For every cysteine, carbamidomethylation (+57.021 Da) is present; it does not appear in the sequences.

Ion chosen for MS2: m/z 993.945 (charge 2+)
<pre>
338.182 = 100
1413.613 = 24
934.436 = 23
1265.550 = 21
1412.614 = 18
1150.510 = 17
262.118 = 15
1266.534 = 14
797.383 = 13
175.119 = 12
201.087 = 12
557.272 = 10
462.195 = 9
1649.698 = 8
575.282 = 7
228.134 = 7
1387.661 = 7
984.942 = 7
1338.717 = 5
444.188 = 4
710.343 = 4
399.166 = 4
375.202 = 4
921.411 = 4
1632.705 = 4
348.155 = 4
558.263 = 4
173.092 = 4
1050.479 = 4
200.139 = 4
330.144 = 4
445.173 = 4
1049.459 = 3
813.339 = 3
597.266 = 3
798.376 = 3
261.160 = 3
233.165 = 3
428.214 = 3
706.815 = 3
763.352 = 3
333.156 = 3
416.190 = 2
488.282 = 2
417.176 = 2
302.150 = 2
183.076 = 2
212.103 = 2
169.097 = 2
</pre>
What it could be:
* EAFNLFDTDHSGSIDYR: 99%
PTMs: none
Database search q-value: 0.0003
Neutral mass: 1985.875 Da
Fragment annotation:
- 173.092: a2
- 175.119: y1
- 183.076: b2-H2O
- 200.139: internal NL-CO
- 201.087: b2
- 228.134: internal NL
- 233.165: internal LF-CO
- 261.160: internal LF
- 262.118: internal FN
- 330.144: b3-H2O
- 333.156: internal AFN
- 338.182: y2
- 348.155: b3
- 375.202: internal FNL
- 444.188: b4-H2O
- 445.173: b4-NH3
- 462.195: b4
- 557.272: b5-H2O
- 558.263: b5-NH3
- 575.282: b5
- 706.815: y12²⁺
- 710.343: y6
- 763.352: y13²⁺
- 797.383: y7
- 921.411: b8-NH3
- 934.436: y8
- 984.942: p-H2O²⁺
- 1049.459: y9
- 1150.510: y10
- 1265.550: y11
- 1412.614: y12
- 1413.613: y12+i
- 1632.705: b15-NH3
- 1649.698: b15

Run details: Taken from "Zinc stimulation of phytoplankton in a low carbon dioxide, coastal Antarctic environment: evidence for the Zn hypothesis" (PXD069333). The protein sample was treated with trypsin for digestion. Mass spectrometer: Orbitrap Fusion.